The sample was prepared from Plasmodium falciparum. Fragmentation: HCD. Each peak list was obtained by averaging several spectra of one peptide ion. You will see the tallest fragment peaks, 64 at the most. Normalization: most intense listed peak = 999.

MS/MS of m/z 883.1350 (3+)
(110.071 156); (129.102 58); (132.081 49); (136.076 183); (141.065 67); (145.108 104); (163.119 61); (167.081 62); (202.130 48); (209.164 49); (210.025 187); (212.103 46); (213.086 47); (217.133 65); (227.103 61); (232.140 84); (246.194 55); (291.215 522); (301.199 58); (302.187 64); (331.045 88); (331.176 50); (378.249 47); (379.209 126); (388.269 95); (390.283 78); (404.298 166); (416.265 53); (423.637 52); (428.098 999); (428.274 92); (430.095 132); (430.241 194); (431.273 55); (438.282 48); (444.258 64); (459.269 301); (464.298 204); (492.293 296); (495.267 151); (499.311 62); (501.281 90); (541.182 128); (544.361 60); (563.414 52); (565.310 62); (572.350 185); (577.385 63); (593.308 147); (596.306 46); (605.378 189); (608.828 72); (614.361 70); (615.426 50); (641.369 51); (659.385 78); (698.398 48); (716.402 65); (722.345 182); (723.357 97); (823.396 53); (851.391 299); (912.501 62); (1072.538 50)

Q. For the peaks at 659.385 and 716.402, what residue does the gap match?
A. The observed gap, 57.017, agrees with the residue mass of glycine (G), 57.021.

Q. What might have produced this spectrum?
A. (+144.10)-SLNISGPFNIQFIC(+57.02)HQNEIK(+144.10)
Match confidence: high

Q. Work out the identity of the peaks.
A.
immonium H: 110.071
intact tag: 145.108
b1: 232.140
y1: 291.215
y2: 404.298
a3: 431.273
b3: 459.269
a4: 544.361
b4: 572.350
y8^2: 593.308
b5-18: 641.369
b5: 659.385
b6-18: 698.398
b6: 716.402
y6: 912.501
y7: 1072.538

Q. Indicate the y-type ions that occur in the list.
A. y1, y2, y6, y7 and y8.